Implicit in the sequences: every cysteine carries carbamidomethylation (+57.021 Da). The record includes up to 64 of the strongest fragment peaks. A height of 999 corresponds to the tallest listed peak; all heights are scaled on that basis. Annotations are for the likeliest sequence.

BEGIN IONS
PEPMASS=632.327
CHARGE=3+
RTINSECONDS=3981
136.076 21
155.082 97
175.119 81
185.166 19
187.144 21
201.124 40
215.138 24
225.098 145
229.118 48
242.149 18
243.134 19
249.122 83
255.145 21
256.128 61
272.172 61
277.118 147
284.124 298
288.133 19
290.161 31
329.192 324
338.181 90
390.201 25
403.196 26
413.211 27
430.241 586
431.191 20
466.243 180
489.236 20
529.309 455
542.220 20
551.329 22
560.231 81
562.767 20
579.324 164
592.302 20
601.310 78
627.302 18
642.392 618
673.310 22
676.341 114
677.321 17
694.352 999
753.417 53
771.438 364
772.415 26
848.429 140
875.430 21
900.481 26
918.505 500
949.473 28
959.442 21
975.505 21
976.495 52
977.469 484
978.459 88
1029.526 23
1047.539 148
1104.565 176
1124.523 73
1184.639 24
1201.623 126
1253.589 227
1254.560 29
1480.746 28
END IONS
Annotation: [(175.119, "y(1) +R"), (272.172, "y(2) +P"), (329.192, "y(3) +G"), (430.241, "y(4) +T"), (529.309, "y(5) +V"), (642.392, "y(6) +L"), (771.438, "y(7) +E"), (918.505, "y(8) +F"), (1047.539, "y(9) +E"), (1104.565, "y(10) +G"), (1201.623, "y(11) +P"), (601.310, "y(11)^2+"), (225.098, "b(2) +HS"), (338.181, "b(3) +L"), (466.243, "b(4) +Q"), (579.324, "b(5) +L"), (290.161, "b(5)^2+"), (694.352, "b(6) +D"), (848.429, "b(8) +PG"), (977.469, "b(9) +E"), (489.236, "b(9)^2+"), (1124.523, "b(10) +F"), (562.767, "b(10)^2+"), (1253.589, "b(11) +E"), (627.302, "b(11)^2+"), (255.145, "y(2)-NH3"), (413.211, "y(4)-NH3"), (753.417, "y(7)-H2O"), (900.481, "y(8)-H2O"), (1029.526, "y(9)-H2O"), (592.302, "y(11)-H2O^2+"), (676.341, "b(6)-H2O"), (677.321, "b(6)-NH3"), (551.329, "a(5)"), (949.473, "a(9)"), (155.082, "internal-PG"), (201.124, "internal-SL"), (215.138, "internal-EL-CO"), (229.118, "internal-LD"), (242.149, "internal-LQ"), (243.134, "internal-EL"), (249.122, "internal-EF-CO"), (256.128, "internal-TGP"), (277.118, "internal-EF"), (284.124, "internal-PGE"), (390.201, "internal-FEL"), (431.191, "internal-PGEF"), (560.231, "internal-PGEFE")]
Peptide call: HSLQLDPGEFELVTGPR [secure, 99%]
Modified residues: none
Chemical formula: C84H131N23O27
Calculated mass: 1893.9585 Da
Intensity explained: 94%
Bonds covered: 15 of 16
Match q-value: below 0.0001
From protein: Tr-type G domain-containing protein (SMACR_07367, A0A8S8ZKA0)
Protein positions: 832-848
Taxon: Sordaria macrospora
Measured neutral mass: 1893.959 Da

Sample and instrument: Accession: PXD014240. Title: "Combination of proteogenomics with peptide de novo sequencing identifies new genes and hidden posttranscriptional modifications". Taxonomy: Sordaria macrospora. Conditions of this sample: strain: R19027 (wild type); genotype: wild type; genome: PRJNA391581; material: mycelium; time: 7 days; medium: BMM liquid medium; method: trypsin digestion, pH 8. The digestion used trypsin.